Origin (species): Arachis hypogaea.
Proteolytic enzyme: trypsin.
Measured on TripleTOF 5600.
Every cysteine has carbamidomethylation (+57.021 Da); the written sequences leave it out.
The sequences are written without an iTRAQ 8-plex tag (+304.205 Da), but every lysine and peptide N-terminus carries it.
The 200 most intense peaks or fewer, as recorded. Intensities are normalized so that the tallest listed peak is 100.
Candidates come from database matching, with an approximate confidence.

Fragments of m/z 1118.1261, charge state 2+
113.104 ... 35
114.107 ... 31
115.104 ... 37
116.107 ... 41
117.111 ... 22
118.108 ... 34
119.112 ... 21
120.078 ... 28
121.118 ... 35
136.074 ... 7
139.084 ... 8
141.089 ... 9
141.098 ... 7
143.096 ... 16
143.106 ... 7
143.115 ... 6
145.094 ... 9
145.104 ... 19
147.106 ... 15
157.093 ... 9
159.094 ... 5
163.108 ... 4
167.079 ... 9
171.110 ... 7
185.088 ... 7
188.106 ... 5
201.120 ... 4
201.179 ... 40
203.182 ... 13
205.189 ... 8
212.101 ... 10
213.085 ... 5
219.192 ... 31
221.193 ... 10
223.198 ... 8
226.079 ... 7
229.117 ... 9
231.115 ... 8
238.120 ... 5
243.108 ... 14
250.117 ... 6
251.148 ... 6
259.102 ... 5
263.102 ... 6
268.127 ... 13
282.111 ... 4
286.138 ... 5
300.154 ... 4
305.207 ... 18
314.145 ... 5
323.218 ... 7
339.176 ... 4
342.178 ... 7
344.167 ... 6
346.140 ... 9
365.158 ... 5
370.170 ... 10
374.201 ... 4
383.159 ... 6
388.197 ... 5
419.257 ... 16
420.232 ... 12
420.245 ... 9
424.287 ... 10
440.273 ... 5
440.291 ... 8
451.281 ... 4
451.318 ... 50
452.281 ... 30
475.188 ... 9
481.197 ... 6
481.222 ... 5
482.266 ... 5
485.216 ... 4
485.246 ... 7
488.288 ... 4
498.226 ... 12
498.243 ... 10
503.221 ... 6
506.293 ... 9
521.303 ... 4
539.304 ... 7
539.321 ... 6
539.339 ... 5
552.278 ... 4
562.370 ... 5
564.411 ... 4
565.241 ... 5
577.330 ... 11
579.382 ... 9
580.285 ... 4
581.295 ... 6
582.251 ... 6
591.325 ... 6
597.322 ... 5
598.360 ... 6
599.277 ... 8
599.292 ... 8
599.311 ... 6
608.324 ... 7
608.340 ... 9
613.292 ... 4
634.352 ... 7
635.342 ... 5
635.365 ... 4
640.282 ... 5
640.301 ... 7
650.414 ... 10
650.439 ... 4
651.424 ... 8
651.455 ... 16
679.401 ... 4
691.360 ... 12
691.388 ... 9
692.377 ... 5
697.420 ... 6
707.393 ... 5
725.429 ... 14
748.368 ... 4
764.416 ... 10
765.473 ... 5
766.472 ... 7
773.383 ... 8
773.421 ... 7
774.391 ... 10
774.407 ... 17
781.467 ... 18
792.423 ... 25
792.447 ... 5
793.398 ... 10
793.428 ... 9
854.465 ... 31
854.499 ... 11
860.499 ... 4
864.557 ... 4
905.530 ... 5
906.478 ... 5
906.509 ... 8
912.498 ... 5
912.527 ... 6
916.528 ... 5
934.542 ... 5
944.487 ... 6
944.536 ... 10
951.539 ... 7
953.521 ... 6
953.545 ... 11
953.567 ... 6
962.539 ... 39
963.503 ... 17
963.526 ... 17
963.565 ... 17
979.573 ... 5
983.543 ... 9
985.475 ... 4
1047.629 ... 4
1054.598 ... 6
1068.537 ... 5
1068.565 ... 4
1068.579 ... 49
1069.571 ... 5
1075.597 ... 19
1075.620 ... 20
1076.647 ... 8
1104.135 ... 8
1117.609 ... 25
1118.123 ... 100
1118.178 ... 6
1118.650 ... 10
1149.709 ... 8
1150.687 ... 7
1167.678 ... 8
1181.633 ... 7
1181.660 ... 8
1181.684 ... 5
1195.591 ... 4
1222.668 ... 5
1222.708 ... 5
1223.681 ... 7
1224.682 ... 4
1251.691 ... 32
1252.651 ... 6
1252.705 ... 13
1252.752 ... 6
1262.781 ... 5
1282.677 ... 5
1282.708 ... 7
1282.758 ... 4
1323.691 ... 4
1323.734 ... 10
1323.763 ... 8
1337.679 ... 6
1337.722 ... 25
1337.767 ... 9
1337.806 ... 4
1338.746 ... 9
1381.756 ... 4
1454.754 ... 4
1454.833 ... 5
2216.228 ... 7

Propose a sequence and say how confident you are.
FSSVEVDLAAMMAQK
Probability correct: 99%

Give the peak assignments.
113.10 (reporter) | 114.11 (reporter) | 115.10 (reporter) | 116.11 (reporter) | 117.11 (reporter) | 118.11 (reporter) | 119.11 (reporter) | 121.12 (reporter) | 424.29 (a1) | 451.32 (y1) | 452.28 (b1) | 521.30 (b2-H2O) | 539.30 (b2) | 579.38 (y2) | 598.36 (a3) | 608.34 (b3-H2O) | 650.41 (y3) | 651.42 (y3 iso1) | 691.39 (y10++) | 697.42 (a4) | 707.39 (b4-H2O) | 725.43 (b4) | 764.42 (y4-NH3) | 781.47 (y4) | 854.47 (b5) | 912.50 (y5) | 953.52 (b6) | 983.54 (y6) | 1068.57 (b7) | 1069.57 (b7 iso1) | 1167.68 (y8) | 1181.63 (b8) | 1282.68 (y9) | 1323.73 (b10) | 1381.76 (y10) | 1454.75 (b11)

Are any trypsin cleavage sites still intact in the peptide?
No, none.

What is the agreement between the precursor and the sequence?
+21.3 ppm, based on a calculated m/z of 1118.1023.

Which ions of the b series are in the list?
b1, b2, b4, b5, b6, b7, b8, b10 and b11.

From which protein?
Dihydrolipoyl dehydrogenase (Ahy_B01g055422, A0A445AW73), residues 116 to 130 (not unique: other genes encoding it, 1).